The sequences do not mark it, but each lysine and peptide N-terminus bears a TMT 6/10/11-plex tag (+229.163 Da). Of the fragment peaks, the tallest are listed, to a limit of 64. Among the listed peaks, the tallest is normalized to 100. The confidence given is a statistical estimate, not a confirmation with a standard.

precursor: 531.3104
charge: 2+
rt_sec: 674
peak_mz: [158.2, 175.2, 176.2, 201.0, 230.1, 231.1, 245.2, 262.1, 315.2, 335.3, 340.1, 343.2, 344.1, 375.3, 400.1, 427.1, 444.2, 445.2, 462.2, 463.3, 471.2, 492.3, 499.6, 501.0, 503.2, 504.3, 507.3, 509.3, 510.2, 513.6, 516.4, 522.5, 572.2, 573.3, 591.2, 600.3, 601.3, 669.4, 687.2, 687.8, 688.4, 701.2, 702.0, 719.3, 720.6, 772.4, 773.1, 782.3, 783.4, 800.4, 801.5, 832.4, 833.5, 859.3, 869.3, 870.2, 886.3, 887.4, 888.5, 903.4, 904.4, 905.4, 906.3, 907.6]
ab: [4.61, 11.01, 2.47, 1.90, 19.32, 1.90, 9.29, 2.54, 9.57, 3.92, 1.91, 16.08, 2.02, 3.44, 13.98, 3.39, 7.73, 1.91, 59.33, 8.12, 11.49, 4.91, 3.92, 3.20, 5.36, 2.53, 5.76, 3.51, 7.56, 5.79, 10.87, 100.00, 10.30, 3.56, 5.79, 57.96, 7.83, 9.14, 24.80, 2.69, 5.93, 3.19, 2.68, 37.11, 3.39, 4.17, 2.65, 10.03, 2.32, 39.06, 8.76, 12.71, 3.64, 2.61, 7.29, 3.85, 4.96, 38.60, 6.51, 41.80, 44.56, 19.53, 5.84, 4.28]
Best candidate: LQESLSR
Confidence: 50%
Also possible: LQESISR (confidence 50%)
Leucine and isoleucine cannot be told apart here.
Neutral mass: 1060.606 Da
Fragment annotation for the leading candidate:
| m/z | ion |
|---|---|
| 175.2 | y1 |
| 245.2 | y2-NH3 |
| 262.1 | y2 |
| 315.2 | a1 |
| 343.2 | b1 |
| 444.2 | y4-H2O |
| 462.2 | y4 |
| 463.3 | y4+i |
| 471.2 | b2 |
| 522.5 | precursor-H2O²⁺ |
| 572.2 | a3 |
| 591.2 | y5 |
| 600.3 | b3 |
| 601.3 | b3+i |
| 669.4 | b4-H2O |
| 687.2 | b4 |
| 701.2 | y6-H2O |
| 719.3 | y6 |
| 772.4 | a5 |
| 782.3 | b5-H2O |
| 800.4 | b5 |
| 801.5 | b5+i |
| 869.3 | b6-H2O |
| 870.2 | b6-H2O+i |
| 887.4 | b6 |
| 888.5 | b6+i |

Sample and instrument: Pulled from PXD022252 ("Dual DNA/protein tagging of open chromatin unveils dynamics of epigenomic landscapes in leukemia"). The sample was prepared from Homo sapiens. Experimental condition: material: nuclear lysate; extract: streptavidin enrichment of biotin-tagged chromatin proteins. Cleavage enzyme: trypsin. Precursors were fragmented using CID; instrument: LTQ Orbitrap. Fragments were measured at unit resolution, so match them within 0.5 m/z.